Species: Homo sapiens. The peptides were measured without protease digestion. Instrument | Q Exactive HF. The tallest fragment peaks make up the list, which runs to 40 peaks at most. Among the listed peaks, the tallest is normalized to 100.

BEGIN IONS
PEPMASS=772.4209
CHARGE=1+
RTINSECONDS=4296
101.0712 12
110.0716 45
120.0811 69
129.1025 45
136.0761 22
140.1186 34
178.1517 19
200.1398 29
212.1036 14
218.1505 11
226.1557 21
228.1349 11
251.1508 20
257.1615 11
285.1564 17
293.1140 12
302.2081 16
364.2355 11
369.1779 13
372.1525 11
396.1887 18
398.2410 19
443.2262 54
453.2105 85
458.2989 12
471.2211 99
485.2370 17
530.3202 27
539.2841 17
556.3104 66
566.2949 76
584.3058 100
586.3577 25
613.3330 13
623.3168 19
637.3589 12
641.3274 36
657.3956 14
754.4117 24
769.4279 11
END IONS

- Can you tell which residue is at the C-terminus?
  Leucine or isoleucine, i.e. L/I.

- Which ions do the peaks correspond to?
  302.2081 = y3 +LGL, 458.2989 = y5 +GV, 586.3577 = y7 +GA, 372.1525 = b5, 471.2211 = b6 +V, 584.3058 = b7 +L, 641.3274 = b8 +G, 453.2105 = b6-H2O, 566.2949 = b7-H2O, 623.3168 = b8-H2O, 443.2262 = a6, 556.3104 = a7, 613.3330 = a8, 754.4117 = p-H2O, 228.1349 = int. AGV, 285.1564 = int. GAGV

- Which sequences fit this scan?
  1) GEGAGVLGL (98%)

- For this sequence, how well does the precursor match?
  Against the calculated m/z of 772.4199, the error is +1.2 ppm.